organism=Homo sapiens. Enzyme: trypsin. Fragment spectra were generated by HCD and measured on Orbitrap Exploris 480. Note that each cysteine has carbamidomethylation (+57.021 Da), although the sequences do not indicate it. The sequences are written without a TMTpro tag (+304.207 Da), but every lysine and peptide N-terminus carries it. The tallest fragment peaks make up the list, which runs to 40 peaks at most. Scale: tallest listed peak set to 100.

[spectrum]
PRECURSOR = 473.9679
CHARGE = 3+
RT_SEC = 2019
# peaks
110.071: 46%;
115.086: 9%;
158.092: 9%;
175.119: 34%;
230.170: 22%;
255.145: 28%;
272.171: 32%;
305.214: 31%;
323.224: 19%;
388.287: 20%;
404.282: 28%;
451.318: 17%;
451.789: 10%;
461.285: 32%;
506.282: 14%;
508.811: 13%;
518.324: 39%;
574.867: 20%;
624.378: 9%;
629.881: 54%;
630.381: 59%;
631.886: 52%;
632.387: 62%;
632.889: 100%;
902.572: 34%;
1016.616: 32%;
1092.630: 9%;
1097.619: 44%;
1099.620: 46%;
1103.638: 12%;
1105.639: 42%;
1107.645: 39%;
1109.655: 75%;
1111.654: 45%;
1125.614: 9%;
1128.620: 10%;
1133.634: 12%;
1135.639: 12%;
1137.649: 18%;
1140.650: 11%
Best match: VNPTKPR
Match confidence: 0.98
Modified residues: only the fixed ones
Elemental formula: C51[13C]14H112N14[15N]4O16
Calculated mass: 1418.8855 Da
Explained intensity: 26%
Cleavages seen: 4 of 6
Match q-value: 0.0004
Protein's organism: Homo sapiens
Residues the ladder does not order: P3-K5
Fragment annotation: 158.092 (y1-NH3), 175.119 (y1), 255.145 (y2-NH3), 272.171 (y2), 305.214 (cleaved tag), 404.282 (b1), 451.789 (y5++), 508.811 (y6++), 518.324 (b2), 574.867 (b5++), 902.572 (y5), 1016.616 (y6)